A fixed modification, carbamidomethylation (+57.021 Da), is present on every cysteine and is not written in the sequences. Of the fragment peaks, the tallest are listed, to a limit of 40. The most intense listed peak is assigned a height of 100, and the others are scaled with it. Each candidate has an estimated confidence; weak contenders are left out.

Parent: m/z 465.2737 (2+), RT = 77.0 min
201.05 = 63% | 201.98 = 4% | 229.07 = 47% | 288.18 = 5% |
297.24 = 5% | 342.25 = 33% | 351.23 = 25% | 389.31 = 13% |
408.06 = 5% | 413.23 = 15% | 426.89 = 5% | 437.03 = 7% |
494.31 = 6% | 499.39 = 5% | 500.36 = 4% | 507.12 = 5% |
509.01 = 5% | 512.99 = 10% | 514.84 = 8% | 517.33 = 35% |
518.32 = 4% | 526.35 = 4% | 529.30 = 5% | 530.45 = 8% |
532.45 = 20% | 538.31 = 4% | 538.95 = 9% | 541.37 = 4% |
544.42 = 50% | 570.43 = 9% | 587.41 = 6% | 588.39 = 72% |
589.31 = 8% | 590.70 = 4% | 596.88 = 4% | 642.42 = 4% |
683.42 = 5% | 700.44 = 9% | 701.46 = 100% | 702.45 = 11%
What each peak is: {"a2": 201.05, "b2": 229.07, "y2": 288.18, "b3": 342.25, "y6++": 351.23, "y3": 389.31, "b4": 413.23, "y4-H2O": 499.39, "y4": 517.33, "y4 13C": 518.32, "b5": 541.37, "y5-H2O": 570.43, "y5": 588.39, "y5 13C": 589.31, "b6": 642.42, "y6-H2O": 683.42, "y6": 701.46, "y6 13C": 702.45}
Putative peptide: DILAQTLR - 99%
Modifications: none | Molecular formula: C40H72N12O13 | Mass error: -1.4 ppm | Backbone bonds with an ion: 5 of 7 | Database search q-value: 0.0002 | Protein match: Actin-related protein 4 (alp5, Q9P7X7) | Residues: 185-192 | Organism: Schizosaccharomyces pombe | Neutral mass: 928.533 Da | Order not shown by the fragments: D1-I2, L7-R8

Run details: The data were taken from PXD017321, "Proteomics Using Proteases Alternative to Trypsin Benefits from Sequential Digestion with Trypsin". In terms of species, the sample is from Schizosaccharomyces pombe OY26. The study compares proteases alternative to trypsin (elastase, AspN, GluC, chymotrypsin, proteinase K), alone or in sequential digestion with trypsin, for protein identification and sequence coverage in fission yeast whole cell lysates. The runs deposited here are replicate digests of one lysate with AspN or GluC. Cells lysed in RIPA with protease inhibitors, short in-gel run on 4-12% Bis-Tris gel, reduction/alkylation, in-gel digestion (AspN or GluC, 16 h), C18 StageTip desalting; nanoLC C18 110 min gradient, Orbitrap Elite, top-20 CID in ion trap. Conditions of this sample: strain: oy26; material: whole cell lysate; extract: in-gel digest with AspN. For digestion, Asp-N was used. The mass spectrometer used was LTQ Orbitrap Elite, with CID as the fragmentation method. Fragment masses are of low resolution, good to about 0.5 m/z.